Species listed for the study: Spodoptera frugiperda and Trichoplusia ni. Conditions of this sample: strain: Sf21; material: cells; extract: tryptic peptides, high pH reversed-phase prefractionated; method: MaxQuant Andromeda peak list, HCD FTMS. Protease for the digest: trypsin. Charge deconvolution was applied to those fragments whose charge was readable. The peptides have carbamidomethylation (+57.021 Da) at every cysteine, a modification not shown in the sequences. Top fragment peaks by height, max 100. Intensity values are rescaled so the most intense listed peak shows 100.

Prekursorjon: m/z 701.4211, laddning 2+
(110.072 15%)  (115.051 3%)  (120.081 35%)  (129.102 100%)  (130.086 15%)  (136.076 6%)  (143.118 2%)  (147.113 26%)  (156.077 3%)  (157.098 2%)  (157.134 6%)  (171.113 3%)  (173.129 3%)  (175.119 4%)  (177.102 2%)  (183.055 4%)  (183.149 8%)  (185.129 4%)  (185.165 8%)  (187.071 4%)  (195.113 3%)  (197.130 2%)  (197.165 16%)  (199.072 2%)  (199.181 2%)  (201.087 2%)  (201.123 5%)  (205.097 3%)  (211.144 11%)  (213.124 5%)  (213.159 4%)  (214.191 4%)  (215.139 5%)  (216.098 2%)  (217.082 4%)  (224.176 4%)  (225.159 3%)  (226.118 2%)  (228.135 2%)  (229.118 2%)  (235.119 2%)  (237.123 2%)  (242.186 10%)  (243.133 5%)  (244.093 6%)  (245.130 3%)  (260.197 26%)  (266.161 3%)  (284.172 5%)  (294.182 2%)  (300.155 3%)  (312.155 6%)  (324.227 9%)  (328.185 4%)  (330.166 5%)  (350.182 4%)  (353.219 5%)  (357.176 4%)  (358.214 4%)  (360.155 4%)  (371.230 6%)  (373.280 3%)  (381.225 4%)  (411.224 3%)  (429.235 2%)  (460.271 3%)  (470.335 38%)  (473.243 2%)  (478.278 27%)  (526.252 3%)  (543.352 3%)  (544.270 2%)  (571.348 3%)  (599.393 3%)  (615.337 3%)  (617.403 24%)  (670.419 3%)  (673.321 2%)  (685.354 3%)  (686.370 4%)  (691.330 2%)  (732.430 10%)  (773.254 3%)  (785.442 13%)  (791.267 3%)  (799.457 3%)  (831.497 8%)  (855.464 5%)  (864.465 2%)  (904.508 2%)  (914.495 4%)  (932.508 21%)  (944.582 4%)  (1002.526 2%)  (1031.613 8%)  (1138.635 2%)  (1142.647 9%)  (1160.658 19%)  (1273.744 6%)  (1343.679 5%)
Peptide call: KIESLVDFPILK
Match confidence: 99%
Modifications: none
Elemental formula: C67H112N14O18
Theoretical neutral mass: 1400.8279 Da
Explained intensity: 70%
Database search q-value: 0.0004
Source protein: Glutamyl-tRNA(Gln) amidotransferase subunit A, mitochondrial (LOC118270552, A0A9R0D6K8)
Species: Spodoptera frugiperda
Measured neutral mass: 1400.828 Da
Interpreted peaks: y1-H2O at 129.102, y4 at 470.335, immonium F at 120.081, y2 at 260.197, y1 at 147.113, y5 at 617.403, b8 at 932.508, y10 at 1160.658, y1-NH3 at 130.086, b7 at 785.442, int. PI at 211.144, b2 at 242.186, y6 at 732.430, b10 at 1142.647, int. PIL at 324.227, y9 at 1031.613, y7 at 831.497, int. LV-CO at 185.165, int. PI-CO at 183.149, int. IES-H2O at 312.155, y11 at 1273.744, b3 at 371.230, int. IE at 243.133, int. IES at 330.166, int. SL at 201.123, int. IE-CO at 215.139, b3-H2O at 353.219, b2-H2O at 224.176, a2 at 214.191, int. DFP at 360.155, b8-H2O at 914.495, int. FPI at 358.214, int. ES at 217.082, int. LV at 213.159, int. LVD at 328.185, y8 at 944.582, b2-NH3 at 225.159, b6 at 670.419, int. SL-CO at 173.129, b5 at 571.348, a5 at 543.352, y3 at 373.280, int. FP at 245.130, int. ESLV at 429.235, int. ES-H2O at 199.072, int. DFPI at 473.243